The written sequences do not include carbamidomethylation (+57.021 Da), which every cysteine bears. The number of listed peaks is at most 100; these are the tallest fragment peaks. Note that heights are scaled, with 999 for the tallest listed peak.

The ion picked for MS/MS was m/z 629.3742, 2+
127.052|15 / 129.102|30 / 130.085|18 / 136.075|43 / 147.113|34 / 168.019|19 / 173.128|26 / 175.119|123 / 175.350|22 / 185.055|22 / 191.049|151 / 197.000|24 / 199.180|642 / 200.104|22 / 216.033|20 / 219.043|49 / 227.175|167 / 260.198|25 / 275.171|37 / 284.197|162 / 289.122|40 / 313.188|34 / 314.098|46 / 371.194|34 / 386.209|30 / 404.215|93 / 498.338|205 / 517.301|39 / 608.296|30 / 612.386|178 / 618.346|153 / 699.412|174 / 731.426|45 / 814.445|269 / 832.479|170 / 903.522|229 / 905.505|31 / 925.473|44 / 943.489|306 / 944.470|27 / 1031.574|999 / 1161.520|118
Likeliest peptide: LIGAATLTIEQK, confident, 99%
Modified residues: none
Monoisotopic mass: 1256.7340 Da
Backbone bonds with an ion: 10 of 11
Measured neutral mass: 1256.734 Da
Order not fixed by the main ion series: none
Assigned peaks:
- 129.102: y1-H2O
- 130.085: y1-NH3
- 147.113: y1
- 199.180: a2
- 200.104: int GAA
- 227.175: b2
- 275.171: y2
- 284.197: b3
- 313.188: int IGAA
- 371.194: int IEQ
- 386.209: y3-H2O
- 404.215: y3
- 517.301: y4
- 618.346: y5
- 731.426: y6
- 832.479: y7
- 903.522: y8
- 1031.574: y10

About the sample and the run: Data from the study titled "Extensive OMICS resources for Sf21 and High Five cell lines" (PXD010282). Species listed for the study: Spodoptera frugiperda and Trichoplusia ni. Cleavage enzyme: trypsin. Where isotope peaks gave a fragment's charge, it was converted to its singly charged m/z.